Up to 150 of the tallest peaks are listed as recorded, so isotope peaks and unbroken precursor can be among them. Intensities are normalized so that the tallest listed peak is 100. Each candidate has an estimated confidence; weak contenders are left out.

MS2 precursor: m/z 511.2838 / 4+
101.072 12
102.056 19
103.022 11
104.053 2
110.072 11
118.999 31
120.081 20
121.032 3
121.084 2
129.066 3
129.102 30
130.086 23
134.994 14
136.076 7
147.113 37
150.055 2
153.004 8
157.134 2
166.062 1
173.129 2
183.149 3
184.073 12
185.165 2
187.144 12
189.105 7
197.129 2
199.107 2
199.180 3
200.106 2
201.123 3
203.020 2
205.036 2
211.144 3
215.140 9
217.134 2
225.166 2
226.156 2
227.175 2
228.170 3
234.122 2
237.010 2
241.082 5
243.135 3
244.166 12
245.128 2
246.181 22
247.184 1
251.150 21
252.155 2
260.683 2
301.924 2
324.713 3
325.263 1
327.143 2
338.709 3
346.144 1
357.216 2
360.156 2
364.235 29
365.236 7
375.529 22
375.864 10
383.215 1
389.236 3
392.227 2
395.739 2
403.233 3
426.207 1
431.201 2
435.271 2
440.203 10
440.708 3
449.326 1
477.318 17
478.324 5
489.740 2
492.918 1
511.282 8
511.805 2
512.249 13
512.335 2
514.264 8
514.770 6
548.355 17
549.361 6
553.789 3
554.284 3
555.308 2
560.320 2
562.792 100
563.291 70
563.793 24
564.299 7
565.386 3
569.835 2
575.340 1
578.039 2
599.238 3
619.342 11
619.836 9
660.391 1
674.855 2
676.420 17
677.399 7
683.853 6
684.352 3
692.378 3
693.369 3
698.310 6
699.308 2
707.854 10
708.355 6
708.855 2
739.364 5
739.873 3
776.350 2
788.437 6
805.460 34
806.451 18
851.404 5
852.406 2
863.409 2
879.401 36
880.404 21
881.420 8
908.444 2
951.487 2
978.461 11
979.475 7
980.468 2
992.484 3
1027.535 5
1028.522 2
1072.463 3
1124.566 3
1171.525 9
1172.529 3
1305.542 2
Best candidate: LHLIAQELPFDRFSEVK, probability 0.99
Formula: C95H148N24O26 | Calculated monoisotopic mass: 2041.0997 Da | Cleavages seen: 11 of 16 | Taxon: Mus musculus | Residues the ladder does not order: L1-H2, F10-D11, R12-E15
Assignments: 147.113 (y1), 246.181 (y2), 383.215 (y6^2), 514.264 (y8^2), 1124.566 (y9), 562.792 (y9^2), 375.529 (y9^3), 683.853 (y11^2), 251.150 (b2), 364.235 (b3), 477.318 (b4), 548.355 (b5), 676.420 (b6), 338.709 (b6^2), 805.460 (b7), 403.233 (b7^2), 129.102 (y1-H2O), 130.086 (y1-NH3), 228.170 (y2-H2O), 357.216 (y3-H2O), 553.789 (y9-H2O^2), 674.855 (y11-H2O^2), 739.364 (y12-NH3^2), 788.437 (b7-NH3), 449.326 (a4), 511.282 (p^4), 183.149 (internal LP-CO), 199.180 (internal LI-CO), 211.144 (internal LP), 215.140 (internal EL-CO), 217.134 (internal PF-CO), 227.175 (internal LI), 243.135 (internal EL), 245.128 (internal PF), 360.156 (internal PFD), 435.271 (internal HLIA), 101.072 (immonium Q), 102.056 (immonium E), 110.072 (immonium H), 120.081 (immonium F), 121.084 (immonium F 13C), 247.184 (y2 13C), 252.155 (b2 13C), 365.236 (b3 13C), 375.864 (y9^3 13C), 478.324 (b4 13C), 514.770 (y8^2 13C), 549.361 (b5 13C), 563.291 (y9^2 13C), 563.793 (y9^2 13C2), 564.299 (y9^2 13C3), 684.352 (y11^2 13C), 739.873 (y12-NH3^2 13C)

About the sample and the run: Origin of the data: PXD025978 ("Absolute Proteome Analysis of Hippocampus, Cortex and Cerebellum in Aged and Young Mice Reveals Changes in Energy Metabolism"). The sample was obtained from Mus musculus. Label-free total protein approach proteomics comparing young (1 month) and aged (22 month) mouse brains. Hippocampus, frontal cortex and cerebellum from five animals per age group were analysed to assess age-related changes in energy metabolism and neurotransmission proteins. Experimental condition: strain: C57BL/10J; extract: SDS lysate, MED FASP LysC and trypsin digest. The sample was digested using trypsin. Spectra were recorded on Q Exactive HF using HCD fragmentation.